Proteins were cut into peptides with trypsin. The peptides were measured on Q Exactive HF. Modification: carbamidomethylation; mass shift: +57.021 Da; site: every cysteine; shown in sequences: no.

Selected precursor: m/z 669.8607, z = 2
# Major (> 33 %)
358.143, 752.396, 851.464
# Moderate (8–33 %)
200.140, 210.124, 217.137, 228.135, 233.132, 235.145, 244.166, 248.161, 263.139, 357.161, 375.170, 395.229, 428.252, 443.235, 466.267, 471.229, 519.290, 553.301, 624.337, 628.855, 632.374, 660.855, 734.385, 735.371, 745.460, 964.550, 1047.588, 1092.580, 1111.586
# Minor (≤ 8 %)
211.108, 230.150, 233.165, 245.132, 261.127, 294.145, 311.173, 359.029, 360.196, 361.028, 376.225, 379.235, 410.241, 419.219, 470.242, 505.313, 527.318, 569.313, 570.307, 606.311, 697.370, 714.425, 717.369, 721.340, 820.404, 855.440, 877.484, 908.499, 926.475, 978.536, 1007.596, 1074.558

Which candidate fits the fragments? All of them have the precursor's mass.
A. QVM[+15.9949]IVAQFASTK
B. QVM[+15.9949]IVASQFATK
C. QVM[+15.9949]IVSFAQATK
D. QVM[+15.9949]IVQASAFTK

D
b and y ions matched in the spectrum: 8 for A, 8 for B, 7 for C and 11 for D.

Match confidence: high
Marked peaks: {"b3-NH3": 358.143, "y8": 851.464, "y7": 752.396, "a2": 200.140, "prec-H2O²⁺": 660.855, "y6": 624.337, "y9": 964.550, "y10-CH4SO": 1047.588, "y7-NH3": 735.371, "y2": 248.161, "y5": 553.301, "b4-NH3": 471.229, "y10": 1111.586, "b2": 228.135, "y3": 395.229, "b3": 375.170, "y7-H2O": 734.385, "y4": 466.267, "b3-H2O": 357.161, "b2-H2O": 210.124, "internal-M[+15.9949]I-CO": 233.132, "internal-VM[+15.9949]I": 360.196, "b5-H2O": 569.313, "b4-H2O": 470.242, "internal-M[+15.9949]I": 261.127, "b3-CH4SO": 311.173, "b9-H2O": 926.475, "y2-H2O": 230.150, "b2-NH3": 211.108, "b8-H2O": 855.440, "b6-H2O": 697.370}